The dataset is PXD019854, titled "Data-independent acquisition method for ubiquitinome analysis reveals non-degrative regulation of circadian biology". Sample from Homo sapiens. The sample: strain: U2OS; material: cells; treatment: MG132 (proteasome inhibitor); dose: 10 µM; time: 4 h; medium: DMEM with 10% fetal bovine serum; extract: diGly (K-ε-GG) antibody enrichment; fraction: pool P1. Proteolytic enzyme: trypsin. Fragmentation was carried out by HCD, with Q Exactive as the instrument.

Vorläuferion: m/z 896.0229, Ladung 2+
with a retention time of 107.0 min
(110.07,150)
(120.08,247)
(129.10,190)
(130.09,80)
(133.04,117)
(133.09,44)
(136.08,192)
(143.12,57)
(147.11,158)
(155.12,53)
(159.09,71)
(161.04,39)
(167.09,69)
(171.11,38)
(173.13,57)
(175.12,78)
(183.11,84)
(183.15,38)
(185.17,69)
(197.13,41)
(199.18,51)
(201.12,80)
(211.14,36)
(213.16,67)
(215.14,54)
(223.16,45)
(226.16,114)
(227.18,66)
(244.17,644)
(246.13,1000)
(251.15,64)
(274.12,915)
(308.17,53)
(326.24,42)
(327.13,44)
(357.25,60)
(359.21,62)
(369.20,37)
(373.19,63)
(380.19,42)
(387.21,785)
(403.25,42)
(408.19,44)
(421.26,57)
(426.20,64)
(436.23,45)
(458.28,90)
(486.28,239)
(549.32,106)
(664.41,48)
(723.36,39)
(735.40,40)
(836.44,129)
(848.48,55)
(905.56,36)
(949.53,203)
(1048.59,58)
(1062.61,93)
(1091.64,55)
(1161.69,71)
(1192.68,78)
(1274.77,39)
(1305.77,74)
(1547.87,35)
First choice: C[Carbamidomethyl]ILVITWIQH[Carbamidomethyl]LIPK
Probability correct: 75%
Observed mass: 1790.031 Da
Peak labels:
- a2, 246.13
- b2, 274.12
- b3, 387.21
- y2, 244.17
- b4, 486.28
- y1-H2O, 129.10
- y1, 147.11
- immonium H, 110.07
- a1, 133.04
- y2-H2O, 226.16
- int. IQH[Carbamidomethyl]L, 549.32
- a4, 458.28
- y1-NH3, 130.09
- y9, 1192.68
- y10, 1305.77
- immonium W, 159.09
- int. LV-CO, 185.17
- int. LV, 213.16
- int. IL, 227.18
- a3, 359.21
- y3, 357.25
- int. H[Carbamidomethyl]LI, 421.26
- y8, 1091.64
- int. IT, 215.14
- int. H[Carbamidomethyl]L, 308.17
- int. IL-CO, 199.18
- y5, 664.41
- int. IQH[Carbamidomethyl], 436.23
- int. ILV, 326.24
- int. IT-H2O, 197.13
- int. IP-CO, 183.15
- b3-H2O, 369.20
- y7, 905.56
- int. IP, 211.14
- b12, 1547.87